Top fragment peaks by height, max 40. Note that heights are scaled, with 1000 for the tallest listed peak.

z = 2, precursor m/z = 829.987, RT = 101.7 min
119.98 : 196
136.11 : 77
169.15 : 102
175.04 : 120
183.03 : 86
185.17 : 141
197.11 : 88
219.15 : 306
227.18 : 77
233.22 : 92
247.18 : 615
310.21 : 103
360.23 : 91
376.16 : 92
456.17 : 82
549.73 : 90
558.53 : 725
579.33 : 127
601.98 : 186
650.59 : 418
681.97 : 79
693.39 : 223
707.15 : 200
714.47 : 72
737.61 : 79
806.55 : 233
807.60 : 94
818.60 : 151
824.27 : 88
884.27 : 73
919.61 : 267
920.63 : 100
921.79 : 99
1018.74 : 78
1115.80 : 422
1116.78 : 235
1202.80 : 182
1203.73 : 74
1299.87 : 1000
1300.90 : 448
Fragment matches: 175.04 (y1 +R); 579.33 (y4 +YLQ); 693.39 (y5 +N); 806.55 (y6 +L); 919.61 (y7 +L); 1018.74 (y8 +V); 1115.80 (y9 +P); 558.53 (y9²⁺); 1202.80 (y10 +S); 601.98 (y10²⁺); 1299.87 (y11 +P); 650.59 (y11²⁺); 707.15 (y12²⁺ +L); 247.18 (b2 +VF); 360.23 (b3 +L); 219.15 (a2); 136.11 (imm(Y)); 807.60 (y6 13C); 920.63 (y7 13C); 1116.78 (y9 13C); 1203.73 (y10 13C); 1300.90 (y11 13C)
Candidate sequences:
1. VFLPSPVLLNYLQR: high, 99%
Modified residues: none; Theoretical neutral mass: 1657.9556 Da; Share of listed intensity explained: 78%; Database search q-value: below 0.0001; Species: Toxoplasma gondii; Residues whose order the peaks leave open: V1-F2, Y11-Q13

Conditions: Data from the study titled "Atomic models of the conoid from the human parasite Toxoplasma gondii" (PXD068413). The material is from Toxoplasma gondii. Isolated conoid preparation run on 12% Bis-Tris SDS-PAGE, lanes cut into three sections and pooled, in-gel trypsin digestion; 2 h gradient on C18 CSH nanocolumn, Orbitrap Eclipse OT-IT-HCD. Cleaved with trypsin. The data come from Orbitrap Eclipse. Fragment masses are of low resolution, good to about 0.5 m/z.